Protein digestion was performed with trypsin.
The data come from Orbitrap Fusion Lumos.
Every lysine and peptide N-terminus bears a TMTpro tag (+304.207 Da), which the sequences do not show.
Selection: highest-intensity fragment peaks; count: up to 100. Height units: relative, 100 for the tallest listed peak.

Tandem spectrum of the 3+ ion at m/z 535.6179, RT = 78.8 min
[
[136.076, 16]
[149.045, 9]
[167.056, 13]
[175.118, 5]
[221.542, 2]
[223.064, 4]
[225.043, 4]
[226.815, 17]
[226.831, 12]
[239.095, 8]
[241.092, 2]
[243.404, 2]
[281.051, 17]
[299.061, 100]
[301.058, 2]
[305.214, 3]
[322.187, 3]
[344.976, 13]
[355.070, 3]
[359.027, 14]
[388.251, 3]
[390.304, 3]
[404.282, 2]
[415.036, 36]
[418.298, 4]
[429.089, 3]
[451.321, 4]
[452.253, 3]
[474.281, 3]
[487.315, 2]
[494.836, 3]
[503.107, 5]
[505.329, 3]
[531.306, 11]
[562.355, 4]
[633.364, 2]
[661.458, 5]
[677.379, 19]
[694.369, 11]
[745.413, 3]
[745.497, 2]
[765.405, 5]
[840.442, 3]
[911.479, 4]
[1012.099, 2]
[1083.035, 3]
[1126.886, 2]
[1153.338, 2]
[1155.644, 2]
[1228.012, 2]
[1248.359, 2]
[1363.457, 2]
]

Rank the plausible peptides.
#1 ISGDYAYGWLR [very high, 99%]

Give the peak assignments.
136.076: imm. Y
175.118: y1
305.214: whole tag
390.304: a1
418.298: b1
474.281: y3
487.315: b2-H2O
505.329: b2
531.306: y4
562.355: b3
677.379: b4
694.369: y5
765.405: y6
840.442: b5
911.479: b6

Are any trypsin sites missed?
Missed sites: 0.